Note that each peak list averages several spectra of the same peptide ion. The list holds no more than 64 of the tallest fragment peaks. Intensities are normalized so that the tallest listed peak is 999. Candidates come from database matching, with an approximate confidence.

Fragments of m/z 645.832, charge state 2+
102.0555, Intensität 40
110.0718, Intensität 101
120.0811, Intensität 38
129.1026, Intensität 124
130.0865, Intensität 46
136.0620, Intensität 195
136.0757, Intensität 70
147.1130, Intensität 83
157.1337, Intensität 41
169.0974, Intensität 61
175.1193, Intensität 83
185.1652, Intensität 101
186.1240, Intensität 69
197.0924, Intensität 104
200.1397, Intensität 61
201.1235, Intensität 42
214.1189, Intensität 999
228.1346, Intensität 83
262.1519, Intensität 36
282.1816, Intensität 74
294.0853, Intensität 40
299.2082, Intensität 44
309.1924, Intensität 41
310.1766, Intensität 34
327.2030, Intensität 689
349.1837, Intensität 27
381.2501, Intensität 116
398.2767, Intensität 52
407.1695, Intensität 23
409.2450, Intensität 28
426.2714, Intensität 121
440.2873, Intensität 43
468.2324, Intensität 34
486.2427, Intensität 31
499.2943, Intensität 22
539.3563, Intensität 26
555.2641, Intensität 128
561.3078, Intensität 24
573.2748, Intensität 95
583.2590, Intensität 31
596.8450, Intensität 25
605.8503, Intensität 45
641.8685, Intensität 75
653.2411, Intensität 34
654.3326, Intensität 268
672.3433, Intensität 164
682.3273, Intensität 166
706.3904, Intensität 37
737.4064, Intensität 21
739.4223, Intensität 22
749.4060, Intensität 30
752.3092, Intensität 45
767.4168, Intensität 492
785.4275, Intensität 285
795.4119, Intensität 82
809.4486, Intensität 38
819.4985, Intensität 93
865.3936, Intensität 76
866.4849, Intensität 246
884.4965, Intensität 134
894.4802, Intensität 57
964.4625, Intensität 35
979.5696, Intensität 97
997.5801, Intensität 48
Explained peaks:
y1 175.1193
y2 262.1519
y3 349.1837
y4 486.2427
y5 653.2411
y6 752.3092
y7 865.3936
y8 964.4625
b2 214.1189
b3 327.2030
b4 426.2714
b5 539.3563
y4-18 468.2324
y5-98 555.2641
y6-98 654.3326
y7-98 767.4168
y8-98 866.4849
y9-98 979.5696
b2-17 197.0924
b3-18 309.1924
b3-17 310.1766
b4-17 409.2450
a2 186.1240
a3 299.2082
a4 398.2767
precursor-98^2+ 596.8450
internal NL-28 200.1397
internal NL 228.1346
internal NLVI 440.2873
Imm-H 110.0718
First choice: VNLVIVS(ph)HSSR, high, 95%
Modifications: phosphorylation on S7
Calculated mass: 1289.6493 Da
Share of listed intensity explained: 62%
From protein: PEP-dependent dihydroxyacetone kinase, phosphoryl donor subunit DhaM (dhaM, P37349)
Location: 2-12

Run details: The biological source of the sample is Escherichia coli. Spectra were acquired by HCD fragmentation.